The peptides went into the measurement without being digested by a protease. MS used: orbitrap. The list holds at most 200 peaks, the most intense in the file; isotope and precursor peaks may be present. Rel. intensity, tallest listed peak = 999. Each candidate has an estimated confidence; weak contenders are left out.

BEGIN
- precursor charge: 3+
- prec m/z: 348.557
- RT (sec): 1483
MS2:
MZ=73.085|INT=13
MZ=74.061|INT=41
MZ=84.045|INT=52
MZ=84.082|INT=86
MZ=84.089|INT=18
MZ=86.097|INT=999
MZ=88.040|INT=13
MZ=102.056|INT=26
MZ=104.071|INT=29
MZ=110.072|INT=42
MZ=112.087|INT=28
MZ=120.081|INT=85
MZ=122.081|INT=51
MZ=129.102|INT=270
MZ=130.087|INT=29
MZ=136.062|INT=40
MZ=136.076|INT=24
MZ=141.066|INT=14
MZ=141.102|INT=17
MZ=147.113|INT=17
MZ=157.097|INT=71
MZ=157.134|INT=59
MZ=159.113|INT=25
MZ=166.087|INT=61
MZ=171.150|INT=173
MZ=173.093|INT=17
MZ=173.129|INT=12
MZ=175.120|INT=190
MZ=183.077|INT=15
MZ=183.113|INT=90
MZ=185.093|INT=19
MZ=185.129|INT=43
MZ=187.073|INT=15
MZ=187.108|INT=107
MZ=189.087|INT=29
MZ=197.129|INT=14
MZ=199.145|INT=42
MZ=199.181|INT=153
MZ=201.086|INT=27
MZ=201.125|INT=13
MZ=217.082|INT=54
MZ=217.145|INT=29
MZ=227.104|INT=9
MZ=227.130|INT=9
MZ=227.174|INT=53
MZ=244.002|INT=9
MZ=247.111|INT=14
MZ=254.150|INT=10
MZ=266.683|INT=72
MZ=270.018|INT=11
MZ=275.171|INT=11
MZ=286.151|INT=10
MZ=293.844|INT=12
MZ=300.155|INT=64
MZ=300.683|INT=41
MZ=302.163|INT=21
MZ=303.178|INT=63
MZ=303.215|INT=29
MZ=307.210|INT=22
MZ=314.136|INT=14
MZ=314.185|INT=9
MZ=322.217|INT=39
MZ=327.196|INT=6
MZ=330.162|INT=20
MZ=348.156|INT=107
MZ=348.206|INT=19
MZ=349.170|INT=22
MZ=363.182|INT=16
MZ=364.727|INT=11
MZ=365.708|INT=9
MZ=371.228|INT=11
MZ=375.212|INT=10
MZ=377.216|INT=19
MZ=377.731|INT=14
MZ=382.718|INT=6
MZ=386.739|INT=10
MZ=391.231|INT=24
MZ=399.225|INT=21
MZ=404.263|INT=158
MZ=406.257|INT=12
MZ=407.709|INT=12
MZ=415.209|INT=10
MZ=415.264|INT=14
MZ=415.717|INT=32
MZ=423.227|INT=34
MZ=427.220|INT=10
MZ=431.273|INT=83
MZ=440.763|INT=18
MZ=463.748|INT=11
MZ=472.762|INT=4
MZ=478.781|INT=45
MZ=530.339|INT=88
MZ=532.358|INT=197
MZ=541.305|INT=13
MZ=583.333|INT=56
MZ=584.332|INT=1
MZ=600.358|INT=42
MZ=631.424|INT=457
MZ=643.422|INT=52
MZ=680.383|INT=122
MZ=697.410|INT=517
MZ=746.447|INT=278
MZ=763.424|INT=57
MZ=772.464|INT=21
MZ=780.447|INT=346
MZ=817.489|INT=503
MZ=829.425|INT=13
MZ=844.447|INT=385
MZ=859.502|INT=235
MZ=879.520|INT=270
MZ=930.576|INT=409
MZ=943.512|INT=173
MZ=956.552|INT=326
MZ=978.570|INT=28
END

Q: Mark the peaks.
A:
86.097 immonium L/I
817.489 y7
631.424 y5
930.576 y8
746.447 y6
532.358 y4
175.120 y1
404.263 y3
199.181 a2
84.082 immonium K-NH3
266.683 y4++
300.155 internal-LAD
157.134 internal-LA-CO
227.174 b2
185.129 internal-LA
74.061 immonium T
303.215 y2
112.087 immonium R-NH3
307.210 y5-H2O++
399.225 internal-LADV
187.073 internal-AD
88.040 immonium D
371.228 b7++
364.727 y6-H2O++

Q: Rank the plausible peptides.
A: ILADVKTKR
Confidence: 99%

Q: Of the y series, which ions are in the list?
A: y1, y2, y3, y4, y5, y6, y7 and y8.